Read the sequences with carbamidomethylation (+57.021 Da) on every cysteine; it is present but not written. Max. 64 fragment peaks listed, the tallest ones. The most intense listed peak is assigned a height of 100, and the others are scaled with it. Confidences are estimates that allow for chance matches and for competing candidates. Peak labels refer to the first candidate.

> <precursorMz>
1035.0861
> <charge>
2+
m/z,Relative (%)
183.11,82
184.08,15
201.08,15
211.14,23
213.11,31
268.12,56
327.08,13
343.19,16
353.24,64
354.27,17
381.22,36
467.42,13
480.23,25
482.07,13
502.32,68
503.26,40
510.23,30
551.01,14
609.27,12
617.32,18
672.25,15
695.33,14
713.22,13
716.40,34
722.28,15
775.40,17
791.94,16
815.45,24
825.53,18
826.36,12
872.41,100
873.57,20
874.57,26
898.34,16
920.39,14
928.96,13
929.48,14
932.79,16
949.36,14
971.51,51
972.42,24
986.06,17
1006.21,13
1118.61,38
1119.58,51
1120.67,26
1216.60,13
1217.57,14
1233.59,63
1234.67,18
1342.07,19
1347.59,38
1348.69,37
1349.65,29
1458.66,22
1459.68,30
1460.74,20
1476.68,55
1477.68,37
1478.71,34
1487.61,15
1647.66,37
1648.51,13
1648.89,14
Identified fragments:
502.32: y4
617.32: y5
716.40: y6
815.45: y7
872.41: y8
971.51: y9
1118.61: y10
1233.59: y11
1347.59: y12
1476.68: y13
929.48: y17^2+
213.11: b2
480.23: b5
722.28: b7
1216.60: y11-17
1458.66: y13-18
1459.68: y13-17
873.57: y8 13C
972.42: y9 13C
1234.67: y11 13C
1348.69: y12 13C
1460.74: y13-17 13C
1477.68: y13 13C
Candidates:
1. VLPIGIENDFVGVVDLLTR: 0.99
PTMs: none
Formula: C95H157N23O28
Calculated monoisotopic mass: 2068.1568 Da
Mass error: +0.4 ppm
Explained intensity: 46%
Cleavages seen: 12 of 18
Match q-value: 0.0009
From protein: Elongation factor G 2 (fusA2, Q10W80)
Position in protein: 161-179
Protein's organism: Trichodesmium erythraeum
Peptide ends: one end was not made by the enzyme
Order taken from the database: V1-L2, P3-G5, L16-R19

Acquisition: This sample is of Trichodesmium erythraeum IMS101 origin. Conditions of this sample: strain: IMS101. The digestion used trypsin. The instrument was Orbitrap Fusion. MS2 resolution: low (0.5 m/z tolerance).